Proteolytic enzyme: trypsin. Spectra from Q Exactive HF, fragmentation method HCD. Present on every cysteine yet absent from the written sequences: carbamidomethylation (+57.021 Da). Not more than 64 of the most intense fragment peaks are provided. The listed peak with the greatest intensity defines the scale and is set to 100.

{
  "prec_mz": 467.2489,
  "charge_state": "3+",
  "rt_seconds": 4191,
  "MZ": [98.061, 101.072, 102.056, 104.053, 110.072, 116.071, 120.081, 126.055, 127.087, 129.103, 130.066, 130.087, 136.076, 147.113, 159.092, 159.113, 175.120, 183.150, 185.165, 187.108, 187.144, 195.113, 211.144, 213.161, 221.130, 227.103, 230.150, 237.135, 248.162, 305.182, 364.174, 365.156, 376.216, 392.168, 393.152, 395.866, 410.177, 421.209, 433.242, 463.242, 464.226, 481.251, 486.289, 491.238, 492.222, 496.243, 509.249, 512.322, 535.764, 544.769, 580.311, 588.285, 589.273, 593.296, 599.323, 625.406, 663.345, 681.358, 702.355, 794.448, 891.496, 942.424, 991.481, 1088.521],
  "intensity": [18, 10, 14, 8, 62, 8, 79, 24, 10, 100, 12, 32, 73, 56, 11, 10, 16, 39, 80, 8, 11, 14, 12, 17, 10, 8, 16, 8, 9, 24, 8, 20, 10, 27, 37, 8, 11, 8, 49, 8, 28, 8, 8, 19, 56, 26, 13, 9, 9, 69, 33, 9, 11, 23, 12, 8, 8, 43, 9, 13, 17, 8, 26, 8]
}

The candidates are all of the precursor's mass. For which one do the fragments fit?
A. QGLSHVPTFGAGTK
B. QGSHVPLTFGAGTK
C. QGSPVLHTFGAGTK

Answer: B

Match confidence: 0.99
Fragment ions:
101.07  a1
110.07  imm. H
116.07  y2-NH3++
120.08  imm. F
129.10  y1-H2O
130.09  y1-NH3
147.11  y1
183.15  internal-PL-CO
211.14  internal-PL
230.15  y2-H2O
237.14  internal-HV
248.16  y2
305.18  y3
376.22  y4
392.17  b4-H2O
393.15  b4-NH3
410.18  b4
433.24  y5
481.25  a5
491.24  b5-H2O
492.22  b5-NH3
509.25  b5
580.31  y6
588.29  b6-H2O
589.27  b6-NH3
599.32  y12-NH3++
663.35  y7-H2O
681.36  y7
702.36  b7-NH3
794.45  y8
891.50  y9